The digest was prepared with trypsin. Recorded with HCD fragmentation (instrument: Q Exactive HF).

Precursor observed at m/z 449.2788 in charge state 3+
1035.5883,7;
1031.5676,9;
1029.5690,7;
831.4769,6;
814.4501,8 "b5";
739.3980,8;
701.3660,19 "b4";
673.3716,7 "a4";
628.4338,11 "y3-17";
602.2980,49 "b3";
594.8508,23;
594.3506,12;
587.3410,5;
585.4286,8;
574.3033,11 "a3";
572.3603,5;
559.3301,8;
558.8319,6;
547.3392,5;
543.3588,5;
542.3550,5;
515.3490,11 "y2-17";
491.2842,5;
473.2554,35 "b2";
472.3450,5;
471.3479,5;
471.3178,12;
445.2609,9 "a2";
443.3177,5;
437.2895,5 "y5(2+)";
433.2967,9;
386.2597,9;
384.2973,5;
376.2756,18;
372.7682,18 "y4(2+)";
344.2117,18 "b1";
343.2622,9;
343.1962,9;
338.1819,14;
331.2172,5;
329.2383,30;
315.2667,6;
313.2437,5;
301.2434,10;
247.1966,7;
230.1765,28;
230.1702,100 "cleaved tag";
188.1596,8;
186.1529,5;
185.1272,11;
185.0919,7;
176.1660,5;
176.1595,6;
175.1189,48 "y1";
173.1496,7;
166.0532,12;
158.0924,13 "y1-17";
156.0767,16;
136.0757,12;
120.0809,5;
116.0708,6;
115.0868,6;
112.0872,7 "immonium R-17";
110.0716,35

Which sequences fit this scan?
[+229.1629]-NEEVLK[+229.1629]R
Match probability: 99%

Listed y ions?
y1, y4 and y5.

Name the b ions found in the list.
b1, b2, b3, b4 and b5.